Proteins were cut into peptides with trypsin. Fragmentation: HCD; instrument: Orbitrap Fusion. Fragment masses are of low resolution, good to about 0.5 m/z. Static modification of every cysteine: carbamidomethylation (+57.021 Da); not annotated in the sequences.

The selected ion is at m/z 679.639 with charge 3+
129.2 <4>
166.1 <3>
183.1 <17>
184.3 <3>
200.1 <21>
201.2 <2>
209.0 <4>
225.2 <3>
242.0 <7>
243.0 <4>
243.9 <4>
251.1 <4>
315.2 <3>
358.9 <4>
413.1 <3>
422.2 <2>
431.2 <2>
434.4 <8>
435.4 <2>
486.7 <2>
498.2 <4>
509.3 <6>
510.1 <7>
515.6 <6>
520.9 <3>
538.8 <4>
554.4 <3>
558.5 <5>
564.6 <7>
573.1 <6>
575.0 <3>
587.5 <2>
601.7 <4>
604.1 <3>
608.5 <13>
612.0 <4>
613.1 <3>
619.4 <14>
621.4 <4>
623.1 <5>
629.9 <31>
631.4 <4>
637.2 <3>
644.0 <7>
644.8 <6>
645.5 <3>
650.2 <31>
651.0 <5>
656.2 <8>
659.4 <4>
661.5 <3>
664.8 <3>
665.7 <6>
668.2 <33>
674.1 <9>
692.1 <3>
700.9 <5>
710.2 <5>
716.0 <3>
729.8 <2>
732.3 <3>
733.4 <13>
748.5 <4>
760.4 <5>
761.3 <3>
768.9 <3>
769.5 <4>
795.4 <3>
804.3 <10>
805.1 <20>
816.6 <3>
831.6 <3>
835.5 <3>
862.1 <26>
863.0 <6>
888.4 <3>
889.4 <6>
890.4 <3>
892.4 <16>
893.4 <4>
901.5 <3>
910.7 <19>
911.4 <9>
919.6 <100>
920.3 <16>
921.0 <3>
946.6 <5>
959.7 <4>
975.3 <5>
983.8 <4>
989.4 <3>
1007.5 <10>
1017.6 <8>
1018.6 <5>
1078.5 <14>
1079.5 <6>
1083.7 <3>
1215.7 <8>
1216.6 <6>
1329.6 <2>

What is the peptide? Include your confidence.
AQDDAAHLHADGSEGQTASR
Estimated probability: 0.99

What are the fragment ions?
* 183.1 = b2-NH3+
* 200.1 = b2+
* 315.2 = b3+
* 434.4 = y4+
* 435.4 = y4+ isotope
* 608.5 = y12++
* 619.4 = y6+
* 650.2 = y19-H2O+++
* 656.2 = y19+++ or y13-H2O++
* 664.8 = y13++
* 674.1 = precursor-H2O+++
* 733.4 = y14++
* 748.5 = y7+
* 768.9 = y15++
* 804.3 = y16++ or b8-H2O+
* 835.5 = y8+
* 862.1 = y17++
* 892.4 = y9+
* 893.4 = y9+ isotope
* 910.7 = y18-H2O++
* 919.6 = y18++
* 1007.5 = y10+
* 1078.5 = y11+
* 1079.5 = y11+ isotope
* 1215.7 = y12+
* 1216.6 = y12+ isotope